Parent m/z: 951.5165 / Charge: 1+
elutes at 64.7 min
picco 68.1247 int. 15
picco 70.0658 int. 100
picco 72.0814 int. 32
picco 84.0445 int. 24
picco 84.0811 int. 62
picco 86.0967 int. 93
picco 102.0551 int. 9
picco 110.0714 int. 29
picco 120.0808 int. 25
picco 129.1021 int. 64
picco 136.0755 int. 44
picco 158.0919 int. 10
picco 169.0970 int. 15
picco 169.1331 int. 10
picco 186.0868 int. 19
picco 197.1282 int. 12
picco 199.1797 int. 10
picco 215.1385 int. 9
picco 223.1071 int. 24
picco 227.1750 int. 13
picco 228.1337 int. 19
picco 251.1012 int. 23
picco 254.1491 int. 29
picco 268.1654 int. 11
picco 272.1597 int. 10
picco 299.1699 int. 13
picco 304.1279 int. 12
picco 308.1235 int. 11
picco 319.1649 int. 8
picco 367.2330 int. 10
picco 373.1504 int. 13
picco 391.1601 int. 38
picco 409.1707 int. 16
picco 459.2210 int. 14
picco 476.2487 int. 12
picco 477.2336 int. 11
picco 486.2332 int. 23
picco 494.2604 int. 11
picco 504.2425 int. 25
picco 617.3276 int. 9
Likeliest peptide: SYGTLLNAI - 0.90
Mods: none
Monoisotopic mass: 950.5073 Da
Error: +2.0 ppm
Backbone bonds with an ion: 3 of 8
Protein's organism: Homo sapiens
Observed mass: 950.509 Da
Matched peaks: 251.1012 b2 | 308.1235 b3 | 409.1707 b4 | 299.1699 y3-H2O | 391.1601 b4-H2O | 504.2425 b5-H2O | 617.3276 b6-H2O | 223.1071 a2 | 254.1491 GTL-H2O internal | 272.1597 GTL internal | 86.0967 L/I immonium | 136.0755 Y immonium

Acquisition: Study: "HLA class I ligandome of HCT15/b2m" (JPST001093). Origin (species): Homo sapiens. There was no protease digestion in this experiment. The instrument in this experiment was Q Exactive.